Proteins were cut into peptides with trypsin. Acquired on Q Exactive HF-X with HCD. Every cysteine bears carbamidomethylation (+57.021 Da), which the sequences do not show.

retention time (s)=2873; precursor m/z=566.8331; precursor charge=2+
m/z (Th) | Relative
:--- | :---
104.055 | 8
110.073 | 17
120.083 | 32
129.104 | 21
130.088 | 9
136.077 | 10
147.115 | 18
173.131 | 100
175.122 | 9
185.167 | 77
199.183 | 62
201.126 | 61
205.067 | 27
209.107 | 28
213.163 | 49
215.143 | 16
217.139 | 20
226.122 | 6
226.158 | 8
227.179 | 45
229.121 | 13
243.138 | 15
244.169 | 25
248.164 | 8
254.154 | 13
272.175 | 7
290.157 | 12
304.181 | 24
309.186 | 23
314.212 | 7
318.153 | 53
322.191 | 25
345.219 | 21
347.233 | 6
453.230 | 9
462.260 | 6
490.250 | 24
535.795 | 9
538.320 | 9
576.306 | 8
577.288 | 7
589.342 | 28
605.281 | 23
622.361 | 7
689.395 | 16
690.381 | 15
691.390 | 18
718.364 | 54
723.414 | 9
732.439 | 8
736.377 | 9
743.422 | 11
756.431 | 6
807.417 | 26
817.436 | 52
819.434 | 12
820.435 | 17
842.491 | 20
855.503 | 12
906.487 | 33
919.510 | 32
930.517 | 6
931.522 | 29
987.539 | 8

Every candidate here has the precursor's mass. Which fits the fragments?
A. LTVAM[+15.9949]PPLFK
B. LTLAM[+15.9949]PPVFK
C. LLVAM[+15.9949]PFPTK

It's C: LLVAM[+15.9949]PFPTK.

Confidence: high, 99%
Ions assigned: 104.055 imm M, 120.083 imm F, 129.104 y1-H2O, 130.088 y1-NH3, 147.115 y1, 199.183 a2, 227.179 b2, 248.164 y2, 345.219 y3, 589.342 y5, 718.364 y6-H2O, 736.377 y6, 743.422 y7-CH4SO, 807.417 y7, 842.491 y8-CH4SO, 906.487 y8
Probable co-eluting peptide: M[+15.9949]GLVLDMSPR (2+, m/z 567.80): 175.122 y1, 205.067 b2, 272.175 y2, 318.153 b3, 490.250 y4, 605.281 y5, 817.436 y7, 930.517 y8, 987.539 y9